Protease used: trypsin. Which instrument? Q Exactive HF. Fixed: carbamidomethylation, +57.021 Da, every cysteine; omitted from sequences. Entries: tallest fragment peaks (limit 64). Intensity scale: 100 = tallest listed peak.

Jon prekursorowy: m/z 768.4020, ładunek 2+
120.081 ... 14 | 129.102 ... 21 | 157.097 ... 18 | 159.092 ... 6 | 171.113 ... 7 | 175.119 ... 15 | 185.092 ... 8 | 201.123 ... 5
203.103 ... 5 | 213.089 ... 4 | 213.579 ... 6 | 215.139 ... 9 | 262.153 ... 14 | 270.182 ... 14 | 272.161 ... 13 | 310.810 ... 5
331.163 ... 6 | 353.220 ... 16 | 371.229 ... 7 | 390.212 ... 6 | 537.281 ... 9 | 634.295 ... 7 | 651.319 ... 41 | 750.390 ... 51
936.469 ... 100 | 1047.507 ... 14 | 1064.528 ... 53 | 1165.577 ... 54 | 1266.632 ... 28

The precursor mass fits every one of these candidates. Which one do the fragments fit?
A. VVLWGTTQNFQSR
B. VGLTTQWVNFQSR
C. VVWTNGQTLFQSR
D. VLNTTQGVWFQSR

Choose B, VGLTTQWVNFQSR.

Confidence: confident, 99%
Labelled peaks: y1+ at 175.119 | y2+ at 262.153 | y3+ at 390.212 | y4+ at 537.281 | y5+ at 651.319 | y6+ at 750.390 | y7+ at 936.469 | y8+ at 1064.528 | y9+ at 1165.577 | y10+ at 1266.632 | b2+ at 157.097 | b3+ at 270.182 | b4+ at 371.229 | y5-NH3+ at 634.295 | y8-NH3+ at 1047.507 | b4-H2O+ at 353.220 | a2+ at 129.102 | int GL at 171.113 | int TT-H2O at 185.092 | int TT at 203.103 | int LT at 215.139 | int GLT at 272.161 | int TTQ at 331.163 | immonium F at 120.081 | immonium W at 159.092